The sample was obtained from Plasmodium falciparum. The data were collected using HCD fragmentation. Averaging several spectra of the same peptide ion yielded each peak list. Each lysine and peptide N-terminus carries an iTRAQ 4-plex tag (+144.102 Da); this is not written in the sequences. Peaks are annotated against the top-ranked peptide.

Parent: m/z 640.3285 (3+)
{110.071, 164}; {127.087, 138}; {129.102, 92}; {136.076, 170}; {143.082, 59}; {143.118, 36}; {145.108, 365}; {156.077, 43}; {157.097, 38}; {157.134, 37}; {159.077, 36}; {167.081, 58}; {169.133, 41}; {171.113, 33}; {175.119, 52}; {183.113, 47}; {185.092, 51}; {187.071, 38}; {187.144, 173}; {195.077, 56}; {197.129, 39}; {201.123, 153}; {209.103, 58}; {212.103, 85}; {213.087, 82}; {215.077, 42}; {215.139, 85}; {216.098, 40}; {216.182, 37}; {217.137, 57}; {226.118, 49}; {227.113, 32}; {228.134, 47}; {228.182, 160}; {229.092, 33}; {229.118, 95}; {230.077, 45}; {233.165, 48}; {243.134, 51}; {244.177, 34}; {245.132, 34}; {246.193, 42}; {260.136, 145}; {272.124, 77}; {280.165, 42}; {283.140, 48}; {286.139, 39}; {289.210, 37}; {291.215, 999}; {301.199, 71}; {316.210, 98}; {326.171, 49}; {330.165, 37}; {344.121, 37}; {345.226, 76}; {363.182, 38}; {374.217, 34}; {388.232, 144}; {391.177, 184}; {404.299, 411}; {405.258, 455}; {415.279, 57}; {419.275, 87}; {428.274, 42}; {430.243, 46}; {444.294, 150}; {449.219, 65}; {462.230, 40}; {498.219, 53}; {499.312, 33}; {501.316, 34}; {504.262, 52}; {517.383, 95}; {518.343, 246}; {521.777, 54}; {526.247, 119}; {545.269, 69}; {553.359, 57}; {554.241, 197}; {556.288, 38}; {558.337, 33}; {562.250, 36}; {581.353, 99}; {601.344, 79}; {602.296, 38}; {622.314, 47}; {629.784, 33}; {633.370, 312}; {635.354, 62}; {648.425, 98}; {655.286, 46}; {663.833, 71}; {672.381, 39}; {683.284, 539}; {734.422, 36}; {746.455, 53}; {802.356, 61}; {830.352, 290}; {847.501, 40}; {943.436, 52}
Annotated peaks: y1 291.215, b4 683.284, y2 405.258, cleaved tag 145.108, y4 633.370, b5 830.352, y3 518.343, b3 554.241, b2 391.177, int(TI-28) 187.144, imm. Y 136.076, int(ID-28) 201.123, b1 260.136, y2-17 388.232, a3 526.247, int(ID) 229.118, int(TI) 215.139, a5 802.356, y5 746.455, b6 943.436, int(LE) 243.134, int(IN) 228.134, a4 655.286, y6 847.501, int(TI-18) 197.129, a2 363.182, int(TID) 330.165, y3-17 501.316
Sequence: DMYEFLETIDINK (0.99)
Mods: only the fixed ones; Backbone bonds with an ion: 12 of 12; Order not shown by the fragments: none